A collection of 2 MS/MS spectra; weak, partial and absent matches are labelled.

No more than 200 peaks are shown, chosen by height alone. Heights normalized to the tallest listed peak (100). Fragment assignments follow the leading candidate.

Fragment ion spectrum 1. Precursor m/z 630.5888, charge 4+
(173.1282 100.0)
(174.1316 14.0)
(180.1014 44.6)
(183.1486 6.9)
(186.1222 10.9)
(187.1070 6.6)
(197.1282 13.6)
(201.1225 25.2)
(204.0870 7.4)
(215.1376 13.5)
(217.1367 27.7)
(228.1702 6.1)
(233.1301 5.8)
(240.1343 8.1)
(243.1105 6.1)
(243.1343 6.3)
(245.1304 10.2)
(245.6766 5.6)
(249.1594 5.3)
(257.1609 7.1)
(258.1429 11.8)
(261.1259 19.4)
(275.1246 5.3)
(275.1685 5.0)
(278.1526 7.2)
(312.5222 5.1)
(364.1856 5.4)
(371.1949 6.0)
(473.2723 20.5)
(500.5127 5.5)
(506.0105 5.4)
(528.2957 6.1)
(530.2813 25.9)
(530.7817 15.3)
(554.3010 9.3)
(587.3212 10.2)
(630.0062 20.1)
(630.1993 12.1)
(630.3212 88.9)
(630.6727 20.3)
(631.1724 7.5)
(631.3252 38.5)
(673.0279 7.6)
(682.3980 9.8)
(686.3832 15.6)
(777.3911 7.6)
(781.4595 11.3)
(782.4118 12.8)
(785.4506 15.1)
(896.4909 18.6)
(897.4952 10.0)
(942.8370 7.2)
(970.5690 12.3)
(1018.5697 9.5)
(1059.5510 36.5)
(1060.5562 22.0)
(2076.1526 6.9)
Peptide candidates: unknown

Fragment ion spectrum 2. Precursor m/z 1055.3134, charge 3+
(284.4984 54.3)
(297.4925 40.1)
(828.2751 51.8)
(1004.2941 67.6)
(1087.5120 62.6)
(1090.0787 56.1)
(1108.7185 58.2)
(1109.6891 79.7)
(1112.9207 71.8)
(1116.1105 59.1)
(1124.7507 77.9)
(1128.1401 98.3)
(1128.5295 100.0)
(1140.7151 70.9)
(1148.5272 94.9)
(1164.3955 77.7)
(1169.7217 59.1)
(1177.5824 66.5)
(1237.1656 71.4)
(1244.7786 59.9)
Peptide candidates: no confident match

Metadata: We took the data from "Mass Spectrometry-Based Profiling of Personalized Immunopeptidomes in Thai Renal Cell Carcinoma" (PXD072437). The sample comes from Homo sapiens. The sample: material: kidney tumour tissue; clinical group: renal cell carcinoma; extract: HLA class I immunopeptides (W6/32 immunoprecipitation); fraction: 5. Note that the peptides were measured with no protease digestion. Acquisition instrument: Q Exactive HF.